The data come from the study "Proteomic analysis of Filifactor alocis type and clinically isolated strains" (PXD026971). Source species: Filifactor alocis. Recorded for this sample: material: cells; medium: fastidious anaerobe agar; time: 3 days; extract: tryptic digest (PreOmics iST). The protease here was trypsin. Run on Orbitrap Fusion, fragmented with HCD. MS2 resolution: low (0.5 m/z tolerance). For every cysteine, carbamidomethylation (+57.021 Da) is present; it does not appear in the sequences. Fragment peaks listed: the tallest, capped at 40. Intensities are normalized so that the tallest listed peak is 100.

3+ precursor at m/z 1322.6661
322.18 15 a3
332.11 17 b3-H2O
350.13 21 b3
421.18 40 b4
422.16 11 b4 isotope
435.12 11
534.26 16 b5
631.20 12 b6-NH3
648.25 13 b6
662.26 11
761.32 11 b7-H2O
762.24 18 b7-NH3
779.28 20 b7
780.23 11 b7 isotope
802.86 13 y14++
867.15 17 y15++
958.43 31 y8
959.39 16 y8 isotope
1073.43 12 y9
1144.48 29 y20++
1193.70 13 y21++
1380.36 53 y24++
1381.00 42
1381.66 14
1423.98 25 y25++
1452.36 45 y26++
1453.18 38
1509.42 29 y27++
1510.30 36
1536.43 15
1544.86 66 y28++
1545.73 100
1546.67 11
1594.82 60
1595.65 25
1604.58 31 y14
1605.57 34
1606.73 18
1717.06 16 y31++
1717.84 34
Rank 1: VSYAINMVANGSPYIVQNQALKPFATDDGYTYLSVR (prob. 90%)
PTMs: none
Calculated mass: 3964.9669 Da
Error: +2.4 ppm
Bond coverage: 16 of 35
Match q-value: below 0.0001
Species: Filifactor alocis
Precursor neutral mass: 3964.976 Da